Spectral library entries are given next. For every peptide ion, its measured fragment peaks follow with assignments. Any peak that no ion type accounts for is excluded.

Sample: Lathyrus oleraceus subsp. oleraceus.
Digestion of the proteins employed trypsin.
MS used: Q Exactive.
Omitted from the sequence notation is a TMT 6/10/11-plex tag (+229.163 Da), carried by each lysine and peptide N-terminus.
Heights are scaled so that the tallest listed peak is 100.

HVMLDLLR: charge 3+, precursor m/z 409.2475
Peak: 110.0714 / 6.2 [immonium H]
Peak: 158.0923 / 10.0 [y(1)-17]
Peak: 175.1191 / 40.1 [y(1)]
Peak: 184.1183 / 11.6 [b(1)^2]
Peak: 201.1233 / 12.9 [LD-28 internal]
Peak: 229.1185 / 11.8 [LD internal]
Peak: 230.1699 / 67.8 [tag ion]
Peak: 233.6529 / 5.6 [b(2)^2]
Peak: 271.1759 / 11.6 [y(2)-17]
Peak: 339.2336 / 27.5 [a(1)]
Peak: 367.2289 / 100.0 [b(1)]
Peak: 401.2865 / 30.3 [y(3)]
Peak: 438.3040 / 11.4 [a(2)]
Peak: 466.2969 / 42.7 [b(2)]
Peak: 516.3118 / 20.3 [y(4)]
Peak: 629.4007 / 15.6 [y(5)]
Match confidence: 99%

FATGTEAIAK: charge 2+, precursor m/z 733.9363
Peak: 230.1700 / 100.0 [tag ion]
Peak: 349.2433 / 20.9 [a(1)]
Peak: 376.2752 / 23.4 [y(1)]
Peak: 377.2378 / 25.8 [b(1)]
Peak: 447.3125 / 18.3 [y(2)]
Peak: 448.2762 / 19.5 [b(2)]
Peak: 549.3239 / 6.9 [b(3)]
Peak: 560.3964 / 6.8 [y(3)]
Peak: 606.3463 / 3.2 [b(4)]
Peak: 631.4330 / 12.3 [y(4)]
Peak: 679.3984 / 3.7 [a(5)]
Peak: 707.3909 / 6.2 [b(5)]
Peak: 760.4752 / 5.2 [y(5)]
Peak: 808.4376 / 5.2 [a(6)]
Peak: 836.4349 / 25.0 [b(6)]
Peak: 907.4747 / 19.2 [b(7)]
Peak: 918.5461 / 3.7 [y(7)]
Peak: 1019.5959 / 5.1 [y(8)]
Peak: 1020.5618 / 4.5 [b(8)]
Peak: 1466.8606 / 42.4 [precursor]
Match confidence: 99%

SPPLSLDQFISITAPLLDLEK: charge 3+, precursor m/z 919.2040
Peak: 120.0811 / 74.3 [immonium F]
Peak: 230.1703 / 81.7 [tag ion]
Peak: 316.1503 / 29.9 [SLD internal]
Peak: 317.2022 / 31.3 [b(1)]
Peak: 376.2756 / 83.4 [y(1)]
Peak: 395.2300 / 23.3 [PPLS internal]
Peak: 505.3201 / 22.9 [y(2)]
Peak: 618.4002 / 52.8 [y(3)]
Peak: 624.3909 / 79.9 [b(4)]
Peak: 683.4261 / 26.7 [a(5)]
Peak: 693.4160 / 39.3 [b(5)-18]
Peak: 711.4244 / 100.0 [b(5)]
Peak: 733.4255 / 50.0 [y(4)]
Peak: 824.5078 / 28.1 [b(6)]
Peak: 939.5338 / 33.0 [b(7)]
Peak: 1056.6511 / 42.9 [y(7)]
Peak: 1067.6023 / 44.7 [b(8)]
Match confidence: 99%

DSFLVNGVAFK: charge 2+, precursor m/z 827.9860
Peak: 120.0809 / 22.2 [immonium F]
Peak: 228.1346 / 13.1 [GVA internal]
Peak: 230.1700 / 100.0 [tag ion]
Peak: 271.1400 / 5.0 [VNG internal]
Peak: 345.1966 / 37.6 [b(1)]
Peak: 376.2754 / 40.5 [y(1)]
Peak: 404.2332 / 16.9 [a(2)]
Peak: 432.2289 / 38.4 [b(2)]
Peak: 523.3438 / 23.6 [y(2)]
Peak: 551.3025 / 35.4 [a(3)]
Peak: 561.2841 / 6.9 [b(3)-18]
Peak: 579.2969 / 70.2 [b(3)]
Peak: 594.3808 / 28.6 [y(3)]
Peak: 664.3879 / 36.0 [a(4)]
Peak: 692.3817 / 71.1 [b(4)]
Peak: 693.4451 / 6.4 [y(4)]
Peak: 750.4664 / 14.0 [y(5)]
Peak: 763.4543 / 7.1 [a(5)]
Peak: 791.4522 / 29.5 [b(5)]
Peak: 864.5173 / 20.5 [y(6)]
Peak: 905.4911 / 14.7 [b(6)]
Peak: 962.5085 / 25.2 [b(7)]
Peak: 963.5893 / 4.8 [y(7)]
Peak: 1061.5823 / 11.5 [b(8)]
Match confidence: 99%